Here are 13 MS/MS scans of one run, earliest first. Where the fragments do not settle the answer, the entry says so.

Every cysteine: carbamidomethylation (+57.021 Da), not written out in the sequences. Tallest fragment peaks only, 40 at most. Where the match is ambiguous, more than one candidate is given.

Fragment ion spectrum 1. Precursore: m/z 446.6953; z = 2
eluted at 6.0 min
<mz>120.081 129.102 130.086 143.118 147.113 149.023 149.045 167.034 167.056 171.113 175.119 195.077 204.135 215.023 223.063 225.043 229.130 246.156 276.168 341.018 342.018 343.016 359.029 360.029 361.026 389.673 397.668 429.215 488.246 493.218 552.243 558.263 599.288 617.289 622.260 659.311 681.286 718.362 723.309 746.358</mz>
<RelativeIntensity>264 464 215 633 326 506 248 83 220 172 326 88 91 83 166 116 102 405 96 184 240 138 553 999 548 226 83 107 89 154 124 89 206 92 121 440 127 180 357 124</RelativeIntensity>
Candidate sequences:
#1 NPEEM(+15.99)TR (0.90)
Modified residues: oxidation on M5
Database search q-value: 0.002
Fragment annotation: 175.119 y1, 276.168 y2, 552.243 y4, 681.286 y5, 389.673 y6^2, 488.246 y4-CH4SO, 617.289 y5-CH4SO, 195.077 b2-NH3

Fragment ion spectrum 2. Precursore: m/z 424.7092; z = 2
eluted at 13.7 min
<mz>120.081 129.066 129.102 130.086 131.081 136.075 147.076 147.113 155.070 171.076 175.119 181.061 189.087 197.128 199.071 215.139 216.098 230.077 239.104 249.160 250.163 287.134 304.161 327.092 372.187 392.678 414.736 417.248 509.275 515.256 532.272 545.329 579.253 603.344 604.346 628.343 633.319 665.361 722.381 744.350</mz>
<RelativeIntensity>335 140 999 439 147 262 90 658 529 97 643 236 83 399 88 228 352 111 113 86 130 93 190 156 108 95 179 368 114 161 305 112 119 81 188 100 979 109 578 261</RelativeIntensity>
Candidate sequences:
#1 SQTDIER (0.98)
Modified residues: none
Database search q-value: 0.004
Fragment annotation: 175.119 y1, 304.161 y2, 417.248 y3, 532.272 y4, 633.319 y5, 216.098 b2, 287.134 y2-NH3, 744.350 y6-NH3, 372.187 y6-H2O^2, 199.071 b2-NH3

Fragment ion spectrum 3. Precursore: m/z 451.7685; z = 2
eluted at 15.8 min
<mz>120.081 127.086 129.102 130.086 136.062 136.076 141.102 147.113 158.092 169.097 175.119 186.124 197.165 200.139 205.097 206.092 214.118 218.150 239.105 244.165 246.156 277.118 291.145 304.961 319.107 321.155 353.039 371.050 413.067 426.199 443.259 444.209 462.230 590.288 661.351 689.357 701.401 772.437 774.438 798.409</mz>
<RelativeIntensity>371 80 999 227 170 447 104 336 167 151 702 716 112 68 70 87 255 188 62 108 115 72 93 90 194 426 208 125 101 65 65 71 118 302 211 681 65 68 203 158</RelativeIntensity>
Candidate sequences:
#1 KINDTIAK (0.90)
Modified residues: none
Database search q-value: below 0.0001
Fragment annotation: 147.113 y1, 218.150 y2, 661.351 y6, 774.438 y7, 129.102 y1-H2O, 130.086 y1-NH3, 200.139 y2-H2O, 443.259 precursor-NH3^2

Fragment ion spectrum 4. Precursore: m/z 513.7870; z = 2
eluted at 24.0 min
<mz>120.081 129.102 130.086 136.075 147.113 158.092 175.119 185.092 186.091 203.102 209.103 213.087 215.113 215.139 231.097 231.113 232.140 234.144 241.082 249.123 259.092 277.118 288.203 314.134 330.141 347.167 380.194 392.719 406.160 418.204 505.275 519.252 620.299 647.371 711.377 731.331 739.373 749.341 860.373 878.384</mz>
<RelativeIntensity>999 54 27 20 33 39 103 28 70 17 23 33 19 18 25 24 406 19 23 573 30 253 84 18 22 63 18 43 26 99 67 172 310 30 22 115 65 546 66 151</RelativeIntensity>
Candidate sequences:
#1 RVQPEELR (0.90)
Modified residues: none
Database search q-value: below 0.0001
Fragment annotation: 175.119 y1, 288.203 y2, 739.373 b6, 158.092 y1-NH3, 232.140 b4-H2O^2, 711.377 a6, 505.275 precursor-NH3^2
Probable second peptide in the scan: FEETTADGR (2+), giving 277.118 b2, 347.167 y3, 406.160 b3, 418.204 y4, 519.252 y5, 620.299 y6, 749.341 y7, 878.384 y8

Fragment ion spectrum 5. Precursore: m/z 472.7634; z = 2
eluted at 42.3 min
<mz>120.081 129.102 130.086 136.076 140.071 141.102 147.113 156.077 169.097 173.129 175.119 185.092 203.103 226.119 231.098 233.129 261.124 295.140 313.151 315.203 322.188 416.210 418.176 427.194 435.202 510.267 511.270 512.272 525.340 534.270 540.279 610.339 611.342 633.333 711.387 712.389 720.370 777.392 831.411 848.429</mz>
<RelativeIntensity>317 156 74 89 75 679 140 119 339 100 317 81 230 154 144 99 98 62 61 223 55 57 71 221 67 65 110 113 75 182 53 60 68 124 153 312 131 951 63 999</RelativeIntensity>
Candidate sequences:
#1 FGSQPIPAK (0.90)
Modified residues: none
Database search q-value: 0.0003
Fragment annotation: 147.113 y1, 315.203 y3, 525.340 y5, 129.102 y1-H2O, 130.086 y1-NH3, 120.081 Imm-F

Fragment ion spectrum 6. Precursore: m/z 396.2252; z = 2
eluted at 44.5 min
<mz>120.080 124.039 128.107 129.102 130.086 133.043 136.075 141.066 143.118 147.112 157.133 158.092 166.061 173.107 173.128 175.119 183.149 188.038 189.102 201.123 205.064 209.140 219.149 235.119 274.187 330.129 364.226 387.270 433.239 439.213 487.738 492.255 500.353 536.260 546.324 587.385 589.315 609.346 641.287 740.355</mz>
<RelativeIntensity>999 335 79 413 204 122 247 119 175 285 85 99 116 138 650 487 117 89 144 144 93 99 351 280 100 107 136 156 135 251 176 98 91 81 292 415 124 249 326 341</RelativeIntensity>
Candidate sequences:
#1 GM(+15.99)SLLVR (0.99)
Modified residues: oxidation on M2
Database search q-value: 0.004
Fragment annotation: 175.119 y1, 274.187 y2, 387.270 y3, 500.353 y4, 587.385 y5, 205.064 b2, 158.092 y1-NH3, 141.066 b2-CH4SO, 364.226 precursor-CH4SO^2

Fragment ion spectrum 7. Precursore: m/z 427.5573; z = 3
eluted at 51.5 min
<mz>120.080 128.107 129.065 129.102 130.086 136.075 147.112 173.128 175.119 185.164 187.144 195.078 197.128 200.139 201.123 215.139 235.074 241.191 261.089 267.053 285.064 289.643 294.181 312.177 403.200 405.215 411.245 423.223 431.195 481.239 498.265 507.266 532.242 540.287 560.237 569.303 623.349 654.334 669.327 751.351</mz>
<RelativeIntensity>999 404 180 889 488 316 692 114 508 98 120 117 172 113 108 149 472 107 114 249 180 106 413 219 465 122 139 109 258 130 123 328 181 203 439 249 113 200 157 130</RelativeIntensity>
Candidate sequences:
#1 QQLELEEVHR (0.90)
Modified residues: none
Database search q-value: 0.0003
Fragment annotation: 175.119 y1, 312.177 y2, 411.245 y3, 540.287 y4, 669.327 y5, 481.239 b4-H2O

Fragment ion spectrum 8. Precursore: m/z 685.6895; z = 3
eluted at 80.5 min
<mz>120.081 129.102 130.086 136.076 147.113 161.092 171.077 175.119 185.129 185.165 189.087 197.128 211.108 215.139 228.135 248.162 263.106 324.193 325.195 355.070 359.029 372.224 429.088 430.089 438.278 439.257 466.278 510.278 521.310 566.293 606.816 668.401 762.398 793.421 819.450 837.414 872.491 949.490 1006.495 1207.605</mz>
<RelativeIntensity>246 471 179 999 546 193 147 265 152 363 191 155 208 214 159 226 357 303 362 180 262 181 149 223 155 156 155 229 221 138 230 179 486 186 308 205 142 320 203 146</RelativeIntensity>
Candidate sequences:
#1 TSEPLHNVQVLNQM(+15.99)ITSK (0.60)
Fragment annotation: 147.113 y1, 837.414 y7, 189.087 b2, 1006.495 b9, 129.102 y1-H2O, 130.086 y1-NH3, 171.077 b2-H2O, 161.092 a2

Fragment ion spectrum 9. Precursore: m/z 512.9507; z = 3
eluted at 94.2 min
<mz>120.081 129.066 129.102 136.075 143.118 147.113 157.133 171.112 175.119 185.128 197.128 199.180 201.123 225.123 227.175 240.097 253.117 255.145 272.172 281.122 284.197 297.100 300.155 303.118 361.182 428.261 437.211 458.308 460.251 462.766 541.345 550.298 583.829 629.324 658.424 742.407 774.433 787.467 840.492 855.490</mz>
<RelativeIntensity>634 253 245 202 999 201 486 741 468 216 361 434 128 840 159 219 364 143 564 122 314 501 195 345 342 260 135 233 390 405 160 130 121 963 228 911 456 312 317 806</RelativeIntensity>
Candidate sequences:
#1 EQILEHESLGLLR (0.90)
Modified residues: none
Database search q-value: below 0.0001
Fragment annotation: 175.119 y1, 458.308 y4, 658.424 y6, 787.467 y7, 462.766 y8^2, 583.829 y10^2, 240.097 b2-H2O

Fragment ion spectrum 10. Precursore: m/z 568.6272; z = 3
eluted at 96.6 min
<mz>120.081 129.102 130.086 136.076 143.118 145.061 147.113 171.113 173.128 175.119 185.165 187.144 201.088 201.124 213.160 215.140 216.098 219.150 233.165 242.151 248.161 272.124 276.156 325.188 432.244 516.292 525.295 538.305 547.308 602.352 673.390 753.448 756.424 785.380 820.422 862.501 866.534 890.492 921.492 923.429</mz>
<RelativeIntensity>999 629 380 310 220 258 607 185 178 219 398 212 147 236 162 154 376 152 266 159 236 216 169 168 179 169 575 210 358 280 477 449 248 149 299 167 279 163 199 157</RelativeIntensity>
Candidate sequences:
#1 SGAAQGLAEVM(+15.99)AGLGVEK (0.99)
Modified residues: oxidation on M11
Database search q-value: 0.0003
Fragment annotation: 147.113 y1, 276.156 y2, 432.244 y4, 602.352 y6, 673.390 y7, 820.422 y8, 145.061 b2, 216.098 b3, 785.380 b9, 129.102 y1-H2O, 130.086 y1-NH3, 756.424 y8-CH4SO, 242.151 internal GLA

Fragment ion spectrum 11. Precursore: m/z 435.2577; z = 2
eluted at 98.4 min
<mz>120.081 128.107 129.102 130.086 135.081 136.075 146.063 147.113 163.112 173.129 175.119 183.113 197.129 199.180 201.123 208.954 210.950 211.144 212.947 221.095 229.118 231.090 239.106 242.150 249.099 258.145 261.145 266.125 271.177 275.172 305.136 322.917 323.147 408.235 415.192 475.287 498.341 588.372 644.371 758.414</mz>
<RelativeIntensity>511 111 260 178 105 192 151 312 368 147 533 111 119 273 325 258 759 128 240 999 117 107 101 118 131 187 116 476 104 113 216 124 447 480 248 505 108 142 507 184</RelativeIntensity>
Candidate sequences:
#1 (-17.03)-QGLLSLQK (0.90)
Modified residues: cyclisation to pyroglutamate on the N-terminus
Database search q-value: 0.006
Fragment annotation: 147.113 y1, 275.172 y2, 475.287 y4, 588.372 y5, 129.102 y1-H2O, 130.086 y1-NH3, 258.145 y2-NH3

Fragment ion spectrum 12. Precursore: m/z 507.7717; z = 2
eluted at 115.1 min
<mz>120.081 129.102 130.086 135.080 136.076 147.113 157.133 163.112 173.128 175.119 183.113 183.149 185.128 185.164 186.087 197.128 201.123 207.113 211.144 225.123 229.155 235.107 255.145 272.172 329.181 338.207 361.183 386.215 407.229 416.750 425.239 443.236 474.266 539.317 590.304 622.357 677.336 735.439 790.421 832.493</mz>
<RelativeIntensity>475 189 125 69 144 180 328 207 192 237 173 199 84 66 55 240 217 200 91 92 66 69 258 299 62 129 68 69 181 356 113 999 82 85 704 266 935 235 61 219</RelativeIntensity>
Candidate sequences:
#1 (-17.03)-QLLSFGNPR (0.99)
Modified residues: cyclisation to pyroglutamate on the N-terminus
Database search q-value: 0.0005
Fragment annotation: 175.119 y1, 272.172 y2, 386.215 y3, 443.236 y4, 590.304 y5, 677.336 y6, 790.421 y7, 225.123 b2, 338.207 b3, 425.239 b4, 255.145 y2-NH3, 207.113 b2-H2O, 407.229 b4-H2O, 197.128 a2, 173.128 internal LS-CO, 183.113 internal LS-H2O, 201.123 internal LS, 235.107 internal SF, 120.081 Imm-F

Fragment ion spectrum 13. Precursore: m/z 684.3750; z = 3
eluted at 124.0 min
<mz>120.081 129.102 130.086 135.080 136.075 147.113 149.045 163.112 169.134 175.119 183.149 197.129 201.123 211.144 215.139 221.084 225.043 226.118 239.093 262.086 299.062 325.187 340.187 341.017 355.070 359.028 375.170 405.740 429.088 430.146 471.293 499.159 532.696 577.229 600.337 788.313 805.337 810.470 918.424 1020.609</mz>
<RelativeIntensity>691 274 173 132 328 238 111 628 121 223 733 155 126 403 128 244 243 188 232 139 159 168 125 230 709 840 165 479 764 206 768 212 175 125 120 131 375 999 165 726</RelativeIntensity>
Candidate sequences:
#1 M(+15.99)NLSDVELIPLPLEPQVK (0.99)
Modified residues: oxidation on M1
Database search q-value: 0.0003
Fragment annotation: 147.113 y1, 471.293 y4, 600.337 y5, 810.470 y7, 405.740 y7^2, 1020.609 y9, 262.086 b2, 375.170 b3, 577.229 b5, 805.337 b7, 918.424 b8, 129.102 y1-H2O, 130.086 y1-NH3, 788.313 b7-NH3, 325.187 internal PQV, 340.187 internal PLE

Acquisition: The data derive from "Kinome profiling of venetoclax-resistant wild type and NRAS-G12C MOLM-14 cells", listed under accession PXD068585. The sample under study is from Homo sapiens. Conditions of this sample: strain: MOLM-14; material: cells; genotype: NRAS G12C; extract: multiplexed kinase inhibitor bead enrichment. Proteins were digested with trypsin. The spectra come from Q Exactive HF, and fragmentation was by HCD.